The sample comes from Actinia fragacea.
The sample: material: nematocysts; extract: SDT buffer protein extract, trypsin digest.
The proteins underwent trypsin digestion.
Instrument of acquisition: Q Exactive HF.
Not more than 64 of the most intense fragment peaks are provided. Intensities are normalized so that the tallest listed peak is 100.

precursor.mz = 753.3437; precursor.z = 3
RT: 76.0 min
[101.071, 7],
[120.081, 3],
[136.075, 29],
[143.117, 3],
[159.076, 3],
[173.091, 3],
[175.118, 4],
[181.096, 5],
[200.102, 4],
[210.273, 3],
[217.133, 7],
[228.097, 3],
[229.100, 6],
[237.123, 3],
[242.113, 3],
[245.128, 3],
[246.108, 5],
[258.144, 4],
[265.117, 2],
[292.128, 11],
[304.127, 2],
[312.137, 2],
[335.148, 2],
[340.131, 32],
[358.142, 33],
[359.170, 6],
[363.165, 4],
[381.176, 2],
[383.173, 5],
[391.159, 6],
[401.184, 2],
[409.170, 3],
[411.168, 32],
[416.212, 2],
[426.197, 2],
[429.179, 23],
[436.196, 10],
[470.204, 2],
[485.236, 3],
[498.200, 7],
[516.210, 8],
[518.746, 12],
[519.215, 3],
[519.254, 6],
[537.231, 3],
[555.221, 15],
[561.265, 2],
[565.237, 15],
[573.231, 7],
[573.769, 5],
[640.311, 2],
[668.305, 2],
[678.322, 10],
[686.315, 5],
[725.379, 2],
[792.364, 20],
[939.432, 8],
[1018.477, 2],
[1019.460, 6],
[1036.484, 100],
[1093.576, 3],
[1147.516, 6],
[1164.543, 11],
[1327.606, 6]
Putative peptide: C(+39.99)LTASGISGTYQPFNLETC(+57.02)R [0.70]
Peaks accounted for: 1036.484 y8, 358.142 b3, 340.131 b3-H2O, 411.168 b4-H2O, 136.075 imm(Y), 429.179 b4, 792.364 y6, 555.221 b6-H2O, 565.237 y4, 518.746 y8²⁺, 1164.543 y9, 292.128 internal-YQ, 436.196 y3, 678.322 y5, 939.432 y7, 516.210 b5, 101.071 imm(Q), 498.200 b5-H2O, 573.231 b6, 217.133 internal-PF-CO, 1327.606 y10, 229.100 a2, 1019.460 y8-NH3, 1147.516 y9-NH3, 359.170 internal-PFN, 686.315 b7, 573.769 y9-H2O²⁺, 246.108 internal-SGT, 175.118 y1, 258.144 internal-SGI, 159.076 internal-AS, 245.128 internal-PF, 237.123 internal-TY-CO, 228.097 internal-SGT-H2O, 173.091 internal-TA, 409.170 internal-SGTY, 120.081 imm(F), 265.117 internal-TY, 335.148 y2, 1018.477 y8-H2O, 668.305 b7-H2O, 401.184 a4